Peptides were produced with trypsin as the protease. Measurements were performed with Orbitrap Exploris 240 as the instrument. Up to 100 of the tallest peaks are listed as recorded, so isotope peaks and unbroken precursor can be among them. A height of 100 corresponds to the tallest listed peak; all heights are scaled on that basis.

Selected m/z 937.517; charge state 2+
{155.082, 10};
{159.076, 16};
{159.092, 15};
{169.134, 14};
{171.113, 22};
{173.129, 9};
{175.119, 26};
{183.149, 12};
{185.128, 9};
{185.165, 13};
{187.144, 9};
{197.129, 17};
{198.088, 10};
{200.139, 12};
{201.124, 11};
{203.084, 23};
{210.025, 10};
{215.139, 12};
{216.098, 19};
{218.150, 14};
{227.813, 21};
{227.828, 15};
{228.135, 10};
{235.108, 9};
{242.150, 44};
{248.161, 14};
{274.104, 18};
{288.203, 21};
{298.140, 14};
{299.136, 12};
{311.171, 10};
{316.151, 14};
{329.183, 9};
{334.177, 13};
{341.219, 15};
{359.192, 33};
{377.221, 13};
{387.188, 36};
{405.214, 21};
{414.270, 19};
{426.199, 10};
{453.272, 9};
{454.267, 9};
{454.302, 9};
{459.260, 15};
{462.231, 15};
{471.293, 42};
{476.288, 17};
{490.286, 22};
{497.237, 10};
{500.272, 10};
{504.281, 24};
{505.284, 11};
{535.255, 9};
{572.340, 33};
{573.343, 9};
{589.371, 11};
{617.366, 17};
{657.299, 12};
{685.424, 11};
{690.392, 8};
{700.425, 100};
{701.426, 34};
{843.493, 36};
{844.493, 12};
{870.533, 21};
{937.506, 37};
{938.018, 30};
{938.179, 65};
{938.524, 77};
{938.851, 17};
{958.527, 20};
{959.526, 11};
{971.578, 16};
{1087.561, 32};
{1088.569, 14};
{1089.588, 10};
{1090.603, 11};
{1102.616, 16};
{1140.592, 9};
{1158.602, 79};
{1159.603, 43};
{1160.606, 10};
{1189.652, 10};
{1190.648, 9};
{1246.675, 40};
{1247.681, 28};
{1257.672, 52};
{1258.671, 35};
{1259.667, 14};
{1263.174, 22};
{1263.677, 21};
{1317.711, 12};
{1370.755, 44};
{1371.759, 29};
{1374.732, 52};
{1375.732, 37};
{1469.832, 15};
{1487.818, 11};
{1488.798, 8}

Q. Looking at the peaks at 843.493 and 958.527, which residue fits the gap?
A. The peaks are 115.034 apart, matching aspartate (D) with residue mass 115.027.

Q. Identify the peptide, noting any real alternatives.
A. GLAYVLVAEDGTLTGPVAK
Certainty: firm

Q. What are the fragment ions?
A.
mz,ion
1158.602,y12
1257.672,y13
1370.755,y14
242.150,b3
1159.603,y12 M+1
471.293,y5
843.493,y9
1258.671,y13 M+1
572.340,y6
1087.561,y11
1371.759,y14 M+1
504.281,b5
171.113,b2
405.214,b4
958.527,y10
414.270,y4
274.104,int(DGT)
617.366,b6
476.288,a5
1469.832,y15
218.150,y2
1259.667,y13 M+2
1088.569,y11 M+1
334.177,int(AYV)
377.221,a4
844.493,y9 M+1
200.139,y2-H2O
201.124,y2-NH3
505.284,b5 M+1
959.526,y10 M+1
685.424,y7
589.371,a6
1160.606,y12 M+2
1140.592,y12-H2O
454.267,y5-NH3
573.343,y6 M+1
Further peaks fit a co-eluting peptide: LSDALGAGSMTGLPIIETK/2 at m/z 937.50, with y2 248.161, b3 316.151, b4 387.188, y4 490.286, b5 500.272, y6 700.425, y8 870.533, y9 971.578, y10 1102.616, y11 1189.652, y12 1246.675, y13 1317.711, y14 1374.732, y15 1487.818